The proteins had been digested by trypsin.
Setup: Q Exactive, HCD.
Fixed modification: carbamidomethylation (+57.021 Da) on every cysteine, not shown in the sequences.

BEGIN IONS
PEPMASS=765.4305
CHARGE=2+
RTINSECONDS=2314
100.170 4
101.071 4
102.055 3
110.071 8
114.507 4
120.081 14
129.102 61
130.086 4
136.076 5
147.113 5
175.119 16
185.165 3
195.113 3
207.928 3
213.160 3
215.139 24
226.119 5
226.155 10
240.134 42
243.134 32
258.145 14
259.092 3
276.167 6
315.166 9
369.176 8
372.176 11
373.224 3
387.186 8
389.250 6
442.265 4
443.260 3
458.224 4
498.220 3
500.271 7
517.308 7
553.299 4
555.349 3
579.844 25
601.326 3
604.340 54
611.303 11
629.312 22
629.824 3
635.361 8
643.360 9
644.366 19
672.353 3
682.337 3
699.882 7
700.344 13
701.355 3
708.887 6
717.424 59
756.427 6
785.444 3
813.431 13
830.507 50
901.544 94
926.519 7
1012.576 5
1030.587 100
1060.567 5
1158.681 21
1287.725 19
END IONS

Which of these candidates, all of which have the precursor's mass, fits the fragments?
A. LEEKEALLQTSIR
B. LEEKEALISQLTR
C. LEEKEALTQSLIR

LEEKEALISQLTR, listed as B.

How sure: confident
Fragment assignments:
175.12 y1
276.17 y2
389.25 y3
517.31 y4
604.34 y5
717.42 y6
830.51 y7
901.54 y8
1030.59 y9
1158.68 y10
579.84 y10++
1287.73 y11
644.37 y11++
708.89 y12++
243.13 b2
372.18 b3
500.27 b4
629.31 b5
700.34 b6
813.43 b7
926.52 b8
1012.58 y9-H2O
635.36 y11-H2O++
699.88 y12-H2O++
611.30 b5-H2O
682.34 b6-H2O
215.14 a2
672.35 a6
785.44 a7
756.43 prec-H2O++
240.13 int. EK-H2O
258.15 int. EK
259.09 int. EE
369.18 int. EEK-H2O
387.19 int. EEK
442.27 int. KEAL
458.22 int. EKEA
101.07 immonium Q
102.06 immonium E